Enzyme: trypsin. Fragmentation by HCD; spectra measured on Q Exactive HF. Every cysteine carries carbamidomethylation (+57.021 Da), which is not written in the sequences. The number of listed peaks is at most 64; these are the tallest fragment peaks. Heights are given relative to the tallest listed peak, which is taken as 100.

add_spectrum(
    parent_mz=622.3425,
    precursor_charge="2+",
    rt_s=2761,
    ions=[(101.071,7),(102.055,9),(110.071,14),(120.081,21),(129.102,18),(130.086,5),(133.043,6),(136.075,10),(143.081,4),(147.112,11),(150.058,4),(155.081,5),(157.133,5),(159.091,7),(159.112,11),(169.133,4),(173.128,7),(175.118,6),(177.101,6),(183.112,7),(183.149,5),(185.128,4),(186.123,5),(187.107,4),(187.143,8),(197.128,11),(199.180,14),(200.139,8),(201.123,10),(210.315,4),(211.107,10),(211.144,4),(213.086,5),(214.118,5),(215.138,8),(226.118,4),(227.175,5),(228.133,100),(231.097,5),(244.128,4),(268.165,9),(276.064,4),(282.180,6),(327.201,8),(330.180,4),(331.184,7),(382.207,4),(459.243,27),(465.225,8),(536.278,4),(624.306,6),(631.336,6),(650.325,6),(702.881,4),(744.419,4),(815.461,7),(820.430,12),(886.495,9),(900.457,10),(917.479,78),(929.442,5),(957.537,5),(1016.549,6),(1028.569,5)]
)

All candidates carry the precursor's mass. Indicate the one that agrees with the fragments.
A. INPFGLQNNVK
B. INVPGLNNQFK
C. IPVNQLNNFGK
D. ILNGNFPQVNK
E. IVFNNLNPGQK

Which one? B, INVPGLNNQFK.

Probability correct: 0.99
Assigned peaks:
| m/z | ion |
|---|---|
| 101.071 | Q immonium |
| 120.081 | F immonium |
| 129.102 | y1-H2O |
| 130.086 | y1-NH3 |
| 147.112 | y1 |
| 155.081 | PG internal |
| 169.133 | VP-CO internal |
| 186.123 | NV-CO internal |
| 197.128 | VP internal |
| 200.139 | a2 |
| 211.107 | b2-NH3 |
| 214.118 | NV internal |
| 228.133 | b2 |
| 268.165 | PGL internal |
| 327.201 | b3 |
| 382.207 | y6++ |
| 459.243 | y8++ |
| 536.278 | y4 |
| 624.306 | PGLNNQ internal |
| 650.325 | y5 |
| 820.430 | y7 |
| 900.457 | y8-NH3 |
| 917.479 | y8 |
| 1016.549 | y9 |